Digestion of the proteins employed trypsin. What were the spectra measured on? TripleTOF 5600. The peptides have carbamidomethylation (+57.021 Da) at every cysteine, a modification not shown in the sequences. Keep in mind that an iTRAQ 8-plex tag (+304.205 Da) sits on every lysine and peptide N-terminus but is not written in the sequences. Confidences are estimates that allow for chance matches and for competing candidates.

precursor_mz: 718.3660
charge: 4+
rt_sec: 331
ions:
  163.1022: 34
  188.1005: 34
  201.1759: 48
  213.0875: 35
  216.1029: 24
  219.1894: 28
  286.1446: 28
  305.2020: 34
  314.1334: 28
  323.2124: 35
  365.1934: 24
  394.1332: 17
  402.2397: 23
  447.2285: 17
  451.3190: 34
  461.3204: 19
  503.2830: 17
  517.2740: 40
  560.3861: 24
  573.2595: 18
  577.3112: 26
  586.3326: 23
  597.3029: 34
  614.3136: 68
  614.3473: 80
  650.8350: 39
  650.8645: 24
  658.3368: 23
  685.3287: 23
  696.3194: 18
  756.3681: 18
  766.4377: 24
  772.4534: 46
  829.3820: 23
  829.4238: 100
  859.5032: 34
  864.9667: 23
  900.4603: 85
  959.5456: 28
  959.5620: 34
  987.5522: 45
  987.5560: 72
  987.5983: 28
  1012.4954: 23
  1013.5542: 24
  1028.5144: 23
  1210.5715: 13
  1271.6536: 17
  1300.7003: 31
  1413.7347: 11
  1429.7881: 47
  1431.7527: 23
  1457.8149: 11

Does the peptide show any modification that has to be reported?
No modification to report.

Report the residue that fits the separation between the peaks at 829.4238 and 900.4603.
The difference is 71.0365, which corresponds to alanine (A), residue mass 71.0371.

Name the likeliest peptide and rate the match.
RVPDSQPSEQTAGANQANTPDVQR
Match confidence: 99%

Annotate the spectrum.
internal PD = 213.09, internal PSE = 314.13, y3 = 402.24, b1 = 461.32, y4 = 517.27, b2 = 560.39, b8-18^2+ = 577.31, b8^2+ = 586.33, y5-17 = 597.30, y5 = 614.31, b9^2+ = 650.84, b4 = 772.45, y7 = 829.42, b5 = 859.50, y8 = 900.46, a6 = 959.56, b6 = 987.55, b17-18^2+ = 1012.50, y9 = 1028.51, b9 = 1300.70

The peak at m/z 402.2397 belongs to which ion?
The signal at m/z 402.2397 corresponds to y3, namely the last 3 residues (VQR), charge 1+.

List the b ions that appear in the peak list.
b1, b2, b4, b5, b6, b8 and b9.

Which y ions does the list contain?
y3, y4, y5, y7, y8 and y9.